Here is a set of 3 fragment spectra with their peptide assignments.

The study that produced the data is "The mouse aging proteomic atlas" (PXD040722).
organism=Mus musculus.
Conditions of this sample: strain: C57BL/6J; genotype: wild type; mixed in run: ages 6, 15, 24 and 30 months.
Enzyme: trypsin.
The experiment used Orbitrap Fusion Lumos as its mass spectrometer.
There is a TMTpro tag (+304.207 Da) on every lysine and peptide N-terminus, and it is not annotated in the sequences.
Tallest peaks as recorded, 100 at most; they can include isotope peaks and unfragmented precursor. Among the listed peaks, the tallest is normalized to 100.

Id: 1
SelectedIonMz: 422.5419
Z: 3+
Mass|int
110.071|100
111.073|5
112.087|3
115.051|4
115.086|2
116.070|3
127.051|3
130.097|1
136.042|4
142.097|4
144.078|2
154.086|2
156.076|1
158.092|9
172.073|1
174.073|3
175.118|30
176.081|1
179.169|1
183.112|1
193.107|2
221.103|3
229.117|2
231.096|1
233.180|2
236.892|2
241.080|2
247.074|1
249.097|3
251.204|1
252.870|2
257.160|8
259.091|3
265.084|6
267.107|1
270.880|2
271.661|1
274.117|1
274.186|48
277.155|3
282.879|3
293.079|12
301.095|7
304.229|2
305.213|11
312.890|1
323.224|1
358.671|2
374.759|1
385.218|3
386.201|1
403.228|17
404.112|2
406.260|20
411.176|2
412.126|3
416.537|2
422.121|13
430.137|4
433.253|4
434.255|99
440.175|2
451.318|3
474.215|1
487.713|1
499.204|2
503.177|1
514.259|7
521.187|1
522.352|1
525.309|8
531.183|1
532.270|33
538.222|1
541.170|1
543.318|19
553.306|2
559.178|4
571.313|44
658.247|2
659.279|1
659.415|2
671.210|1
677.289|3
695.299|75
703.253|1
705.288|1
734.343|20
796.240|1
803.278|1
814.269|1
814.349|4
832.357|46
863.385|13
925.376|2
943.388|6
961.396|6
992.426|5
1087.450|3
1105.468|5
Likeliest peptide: EHM[+31.9898]EEVR
Match probability: 90%
Could also be: none in contention
Calculated monoisotopic mass: 1264.6042 Da
Bond coverage: 6 of 6
Protein: Apolipoprotein E (Apoe, P08226)
Residues the ladder does not order: none
Assigned peaks:
y1 175.118
y2 274.186
y3 403.228
y4 532.270
y5 695.299
y6 832.357
b1 434.255
b2 571.313
b3 734.343
b4 863.385
b5 992.426
y1-NH3 158.092
y2-NH3 257.160
y3-H2O 385.218
y3-NH3 386.201
y4-H2O 514.259
y5-H2O 677.289
y6-H2O 814.349
b2-H2O 553.306
b2-H2O++ 277.155
b3-H2O++ 358.671
b5-H2O++ 487.713
a1 406.260
a2 543.318
precursor-H2O+++ 416.537
int(EV) 229.117
int(EE-CO) 231.096
int(EE-H2O) 241.080
int(EE) 259.091
int(M[+31.9898]E-CO) 265.084
int(M[+31.9898]E) 293.079
int(HM[+31.9898]) 301.095
int(M[+31.9898]EE-H2O) 404.112
int(HM[+31.9898]E-H2O) 412.126
int(M[+31.9898]EE) 422.121
int(HM[+31.9898]E) 430.137
int(M[+31.9898]EEV) 521.187
int(HM[+31.9898]EE) 559.178
imm. H 110.071
imm. R-NH3 112.087
cleaved tag 305.213
imm. H 13C 111.073

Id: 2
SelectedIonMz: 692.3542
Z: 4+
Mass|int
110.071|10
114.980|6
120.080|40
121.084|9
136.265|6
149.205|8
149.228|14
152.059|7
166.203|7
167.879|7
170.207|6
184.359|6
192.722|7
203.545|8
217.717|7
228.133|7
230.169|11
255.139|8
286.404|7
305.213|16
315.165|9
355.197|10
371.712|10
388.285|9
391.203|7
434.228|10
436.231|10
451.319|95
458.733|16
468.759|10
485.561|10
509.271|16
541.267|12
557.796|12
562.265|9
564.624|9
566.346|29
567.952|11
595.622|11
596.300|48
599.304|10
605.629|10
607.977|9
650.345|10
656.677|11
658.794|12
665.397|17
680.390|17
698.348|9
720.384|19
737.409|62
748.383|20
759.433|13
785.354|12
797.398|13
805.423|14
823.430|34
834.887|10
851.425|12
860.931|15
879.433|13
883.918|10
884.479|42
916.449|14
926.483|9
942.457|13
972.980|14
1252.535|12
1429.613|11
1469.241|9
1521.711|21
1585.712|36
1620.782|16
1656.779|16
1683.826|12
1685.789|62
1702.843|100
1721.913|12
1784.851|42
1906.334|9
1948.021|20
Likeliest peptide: GM[+15.9949]SLNLEPDNVGVVVFGNDK with a calcium ion in place of two protons (+37.947 Da) (unlocalised)
Match probability: 90%
Could also be: none in contention
Protein: ATP synthase F(1) complex subunit alpha, mitochondrial (Atp5f1a, Q03265)
Assigned peaks:
y1 451.319
y2 566.346
y3 680.390
y4 737.409
y5 884.479
y13++ 851.425
b2 509.271
b3 596.300
b5 823.430
b10 1429.613
b12 1585.712
y4-NH3 720.384
y5-NH3++ 434.228
y13-H2O 1683.826
b5-CH4SO 759.433
b5-H2O 805.423
b12-CH4SO 1521.711
b13-CH4SO 1620.782
int(SLN) 315.165
imm. F 120.080
cleaved tag 305.213
imm. F 13C 121.084

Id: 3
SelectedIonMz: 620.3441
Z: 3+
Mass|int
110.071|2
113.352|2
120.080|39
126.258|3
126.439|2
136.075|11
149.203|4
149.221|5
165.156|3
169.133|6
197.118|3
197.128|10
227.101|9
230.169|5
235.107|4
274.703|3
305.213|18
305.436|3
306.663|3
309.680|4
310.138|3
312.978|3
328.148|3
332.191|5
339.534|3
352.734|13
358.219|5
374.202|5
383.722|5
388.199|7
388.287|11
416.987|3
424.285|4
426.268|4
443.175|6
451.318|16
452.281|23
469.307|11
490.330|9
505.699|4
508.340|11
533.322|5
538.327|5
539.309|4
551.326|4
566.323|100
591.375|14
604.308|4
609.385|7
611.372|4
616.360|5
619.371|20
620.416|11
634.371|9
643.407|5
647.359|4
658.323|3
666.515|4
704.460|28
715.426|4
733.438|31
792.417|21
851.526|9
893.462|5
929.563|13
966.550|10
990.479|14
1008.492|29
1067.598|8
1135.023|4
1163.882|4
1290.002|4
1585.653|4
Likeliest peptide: FNPETDFLT[-18.0106]GK
Match probability: 85%
Could also be: none in contention
Calculated monoisotopic mass: 1858.0122 Da
Bond coverage: 9 of 10
Protein: Aconitate hydratase, mitochondrial (Aco2, Q99KI0)
Residues the ladder does not order: P3-E4
Assigned peaks:
y1 451.318
y2 508.340
y3 591.375
y4 704.460
y4++ 352.734
y5 851.526
y5++ 426.268
y6 966.550
y7 1067.598
b1 452.281
b2 566.323
b4 792.417
b5 893.462
b6 1008.492
y2-H2O 490.330
b6-H2O 990.479
a1 424.285
a2 538.327
int(LT[-18.0106]-CO) 169.133
int(LT[-18.0106]) 197.128
int(PE) 227.101
int(PET-H2O) 310.138
int(PET) 328.148
int(PETD) 443.175
imm. F 120.080
cleaved tag 305.213